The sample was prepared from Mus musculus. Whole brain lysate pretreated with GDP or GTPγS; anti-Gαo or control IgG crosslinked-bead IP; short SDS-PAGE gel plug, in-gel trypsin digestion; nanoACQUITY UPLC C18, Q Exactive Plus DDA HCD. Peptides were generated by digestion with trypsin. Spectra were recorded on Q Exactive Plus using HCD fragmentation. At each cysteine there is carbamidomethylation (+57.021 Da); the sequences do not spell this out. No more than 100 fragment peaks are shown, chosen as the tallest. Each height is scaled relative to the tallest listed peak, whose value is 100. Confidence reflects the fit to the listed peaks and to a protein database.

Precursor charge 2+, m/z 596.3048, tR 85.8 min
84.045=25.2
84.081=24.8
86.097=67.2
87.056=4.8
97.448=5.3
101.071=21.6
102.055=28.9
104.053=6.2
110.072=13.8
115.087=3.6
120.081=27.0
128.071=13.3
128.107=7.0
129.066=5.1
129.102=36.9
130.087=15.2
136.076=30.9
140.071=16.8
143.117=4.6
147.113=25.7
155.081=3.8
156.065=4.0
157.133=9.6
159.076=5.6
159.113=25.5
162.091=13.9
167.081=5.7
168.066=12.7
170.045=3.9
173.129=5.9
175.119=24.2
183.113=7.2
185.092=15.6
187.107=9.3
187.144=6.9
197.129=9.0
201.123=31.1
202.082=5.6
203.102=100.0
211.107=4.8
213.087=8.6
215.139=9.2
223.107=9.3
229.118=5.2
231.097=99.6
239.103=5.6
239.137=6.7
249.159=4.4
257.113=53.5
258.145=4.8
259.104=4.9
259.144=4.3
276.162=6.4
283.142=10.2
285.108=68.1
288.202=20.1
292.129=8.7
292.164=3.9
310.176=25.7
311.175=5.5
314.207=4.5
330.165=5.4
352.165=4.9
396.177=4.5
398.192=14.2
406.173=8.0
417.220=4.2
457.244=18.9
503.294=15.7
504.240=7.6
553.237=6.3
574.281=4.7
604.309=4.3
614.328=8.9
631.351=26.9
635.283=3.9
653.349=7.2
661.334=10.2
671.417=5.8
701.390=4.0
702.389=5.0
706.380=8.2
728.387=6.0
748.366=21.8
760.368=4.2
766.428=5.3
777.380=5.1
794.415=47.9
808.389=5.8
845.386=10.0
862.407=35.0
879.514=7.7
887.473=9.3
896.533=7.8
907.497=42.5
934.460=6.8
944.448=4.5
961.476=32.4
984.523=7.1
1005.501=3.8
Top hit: [+26.0157]-EELYQNLTR
Certainty: 90%
Modifications: an acetaldehyde adduct on the N-terminus | Calculated mass: 1190.5932 Da | Precursor error: +1.6 ppm | Share of listed intensity explained: 35% | Backbone bonds with an ion: 6 of 8 | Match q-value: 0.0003 | Species: Mus musculus | Precursor neutral mass: 1190.595 Da | Stretches of unproven order: N6-T8
Peak identities:
- 175.12: y1
- 503.29: y4
- 631.35: y5
- 794.42: y6
- 907.50: y7
- 156.07: b1
- 285.11: b2
- 398.19: b3
- 614.33: y5-NH3
- 777.38: y6-NH3
- 128.07: a1
- 257.11: a2
- 406.17: YQN internal
- 457.24: QNLT internal
- 84.05: Imm-E-H2O
- 86.10: Imm-L/I
- 87.06: Imm-N
- 101.07: Imm-Q
- 102.06: Imm-E
- 136.08: Imm-Y